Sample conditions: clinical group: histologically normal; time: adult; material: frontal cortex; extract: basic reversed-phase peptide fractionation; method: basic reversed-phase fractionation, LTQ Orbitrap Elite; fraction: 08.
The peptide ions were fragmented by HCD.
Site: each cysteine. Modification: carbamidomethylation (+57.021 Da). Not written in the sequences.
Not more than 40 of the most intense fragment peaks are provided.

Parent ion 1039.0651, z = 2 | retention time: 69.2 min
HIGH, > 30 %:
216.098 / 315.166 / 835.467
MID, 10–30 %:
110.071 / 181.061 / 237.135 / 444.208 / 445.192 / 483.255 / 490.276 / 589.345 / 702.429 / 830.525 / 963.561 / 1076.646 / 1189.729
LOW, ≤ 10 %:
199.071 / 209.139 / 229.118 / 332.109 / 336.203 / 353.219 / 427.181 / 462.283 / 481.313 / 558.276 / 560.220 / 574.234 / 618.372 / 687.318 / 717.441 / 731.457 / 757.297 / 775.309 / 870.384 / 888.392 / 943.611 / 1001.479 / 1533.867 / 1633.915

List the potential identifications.
SQVETDDLILKPGVVHVID
Conf.: 0.99

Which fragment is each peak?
{"110.071": "Imm-H", "199.071": "b2-NH3", "209.139": "internal VH-CO", "216.098": "b2", "229.118": "y2-H2O", "237.135": "internal VH", "315.166": "b3", "332.109": "internal TDD", "336.203": "internal VVH", "353.219": "internal PGVV", "427.181": "b4-NH3", "444.208": "b4", "445.192": "internal VETD", "483.255": "y4", "490.276": "internal PGVVH", "589.345": "internal PGVVHV", "757.297": "b7-H2O", "775.309": "b7", "835.467": "y8", "870.384": "b8-H2O", "888.392": "b8", "963.561": "y9", "1001.479": "b9", "1076.646": "y10", "1189.729": "y11", "1633.915": "y15"}